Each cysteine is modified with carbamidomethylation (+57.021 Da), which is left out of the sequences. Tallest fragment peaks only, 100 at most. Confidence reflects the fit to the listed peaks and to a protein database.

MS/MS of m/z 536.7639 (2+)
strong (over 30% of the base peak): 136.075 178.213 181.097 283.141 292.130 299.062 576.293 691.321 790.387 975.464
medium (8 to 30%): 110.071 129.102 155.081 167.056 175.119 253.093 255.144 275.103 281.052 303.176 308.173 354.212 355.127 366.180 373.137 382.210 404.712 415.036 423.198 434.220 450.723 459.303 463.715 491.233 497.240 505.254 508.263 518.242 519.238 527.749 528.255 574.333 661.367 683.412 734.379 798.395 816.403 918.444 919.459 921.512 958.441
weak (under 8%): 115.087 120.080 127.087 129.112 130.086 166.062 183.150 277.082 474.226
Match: PGQVDAAMAGR - 99%
Chemical formula: C43H73N15O15S | Calculated mass: 1071.5131 Da | Mass error: +0.1 ppm | Intensity explained: 41% | Bond coverage: 9 of 10 | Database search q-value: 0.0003 | Neutral mass: 1071.513 Da | Order taken from the database: A9-G10
Annotated peaks: 175.119 = y1; 303.176 = y3; 434.220 = y4; 505.254 = y5; 576.293 = y6; 691.321 = y7; 790.387 = y8; 918.444 = y9; 975.464 = y10; 155.081 = b2; 283.141 = b3; 382.210 = b4; 497.240 = b5; 450.723 = y9-H2O(2+); 958.441 = y10-NH3; 127.087 = a2; 255.144 = a3; 354.212 = a4; 528.255 = prec-NH3(2+); 129.112 = imm(R)

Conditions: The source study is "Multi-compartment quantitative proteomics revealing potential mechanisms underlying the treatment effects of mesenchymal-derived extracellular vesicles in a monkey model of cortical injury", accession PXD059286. Derived from Macaca mulatta. Experimental condition: material: depleted plasma; health: cortical injury of primary motor cortex; time: 14 days after injury (before second infusion). Digestion enzyme: trypsin. Instrument = Orbitrap Fusion Lumos; fragmentation = HCD.